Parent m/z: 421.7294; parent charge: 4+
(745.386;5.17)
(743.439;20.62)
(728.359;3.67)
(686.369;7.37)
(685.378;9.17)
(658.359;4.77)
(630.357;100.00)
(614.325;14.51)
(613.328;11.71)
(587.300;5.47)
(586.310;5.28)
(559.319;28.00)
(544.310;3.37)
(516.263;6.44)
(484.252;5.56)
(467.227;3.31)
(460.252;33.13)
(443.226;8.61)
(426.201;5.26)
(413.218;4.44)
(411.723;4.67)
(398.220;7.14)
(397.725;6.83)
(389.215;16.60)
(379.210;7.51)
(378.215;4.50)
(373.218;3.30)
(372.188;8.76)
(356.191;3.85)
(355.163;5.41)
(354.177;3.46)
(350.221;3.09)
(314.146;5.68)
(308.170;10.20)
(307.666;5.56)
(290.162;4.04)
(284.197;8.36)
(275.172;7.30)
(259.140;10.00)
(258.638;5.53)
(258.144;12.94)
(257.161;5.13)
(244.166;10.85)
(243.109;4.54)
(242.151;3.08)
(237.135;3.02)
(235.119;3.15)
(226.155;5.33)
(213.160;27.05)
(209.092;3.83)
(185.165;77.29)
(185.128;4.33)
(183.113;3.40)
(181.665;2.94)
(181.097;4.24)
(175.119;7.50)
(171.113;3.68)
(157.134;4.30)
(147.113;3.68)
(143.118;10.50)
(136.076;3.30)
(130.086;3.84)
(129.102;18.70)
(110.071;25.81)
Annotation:
ion	m/z
y1 +K	147.113
y2 +P	244.166
y5 +GDK	544.310
y6 +N	658.359
y7 +S	745.386
y1-H2O	129.102
y1-NH3	130.086
y2-H2O	226.155
y7-NH3	728.359
b2-NH3	209.092
b4-H2O	378.215
b5-NH3	516.263
b6-H2O	586.310
b6-NH3	587.300
b7-H2O	685.378
b7-NH3	686.369
b8-H2O^2	411.723
immonium H	110.071
Putative peptide: QPGIHAVHVSNGDKPK
Match probability: 90%
Elemental formula: C73H118N24O22
Bonds covered: 5 of 15
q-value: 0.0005
From protein: Uncharacterized PPE family protein PPE33 (PPE33, P9WI03)
Taxon: Mycobacterium tuberculosis
Order not shown by the fragments: Q1-V9, G12-K14
Probably co-isolated: VLAVANQK [z=2] - b2 213.160, y2 275.172, b3 284.197, y3 389.215, y4 460.252, y5 559.319, y6 630.357, y7 743.439

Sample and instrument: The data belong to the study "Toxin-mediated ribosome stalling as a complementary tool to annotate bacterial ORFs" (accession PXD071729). The sample derives from Mycobacterium tuberculosis H37Rv. Protease used: trypsin. Data were collected on Orbitrap Eclipse.